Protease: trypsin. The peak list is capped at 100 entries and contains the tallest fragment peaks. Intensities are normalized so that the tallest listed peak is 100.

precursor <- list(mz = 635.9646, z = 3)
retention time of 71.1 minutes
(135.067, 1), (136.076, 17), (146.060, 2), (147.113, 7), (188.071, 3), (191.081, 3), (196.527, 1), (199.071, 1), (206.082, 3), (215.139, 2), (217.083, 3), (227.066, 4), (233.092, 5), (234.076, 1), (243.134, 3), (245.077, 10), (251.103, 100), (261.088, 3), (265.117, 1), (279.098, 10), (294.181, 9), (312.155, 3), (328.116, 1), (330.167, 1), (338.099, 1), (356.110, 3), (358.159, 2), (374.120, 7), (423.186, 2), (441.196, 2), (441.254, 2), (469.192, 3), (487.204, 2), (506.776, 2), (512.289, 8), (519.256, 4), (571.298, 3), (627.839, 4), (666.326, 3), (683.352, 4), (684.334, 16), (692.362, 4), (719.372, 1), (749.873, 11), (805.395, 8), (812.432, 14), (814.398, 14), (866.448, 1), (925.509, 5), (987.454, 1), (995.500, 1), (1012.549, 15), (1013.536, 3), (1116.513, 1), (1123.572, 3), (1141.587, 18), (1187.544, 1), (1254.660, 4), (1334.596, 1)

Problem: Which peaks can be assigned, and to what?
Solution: 147.11 -> y1, 294.18 -> y2, 441.25 -> y3, 512.29 -> y4, 684.33 -> y6, 812.43 -> y7, 925.51 -> y8, 1012.55 -> y9, 506.78 -> y9^2, 1141.59 -> y10, 571.30 -> y10^2, 1254.66 -> y11, 627.84 -> y11^2, 692.36 -> y12^2, 749.87 -> y13^2, 814.40 -> y14^2, 279.10 -> b2, 666.33 -> y6-H2O, 1123.57 -> y10-H2O, 683.35 -> y12-H2O^2, 805.40 -> y14-H2O^2, 261.09 -> b2-H2O, 251.10 -> a2, 199.07 -> int(ES-H2O), 215.14 -> int(EI-CO), 217.08 -> int(ES), 227.07 -> int(ED-H2O), 243.13 -> int(EI), 245.08 -> int(ED), 312.16 -> int(IES-H2O), 330.17 -> int(IES), 356.11 -> int(EDE-H2O), 358.16 -> int(DEI), 374.12 -> int(EDE), 487.20 -> int(EDEI), 136.08 -> imm(Y)

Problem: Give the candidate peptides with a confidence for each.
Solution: DYEDEIESLKGDAFFK
Match probability: 99%
Competing matches: none

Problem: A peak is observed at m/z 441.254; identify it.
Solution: m/z 441.254 is labelled y3, which refers to the last 3 residues (FFK), charge 1+.

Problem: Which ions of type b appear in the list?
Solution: b2.

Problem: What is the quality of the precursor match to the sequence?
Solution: The mass error is +2.1 ppm, as the calculated m/z is 635.9633.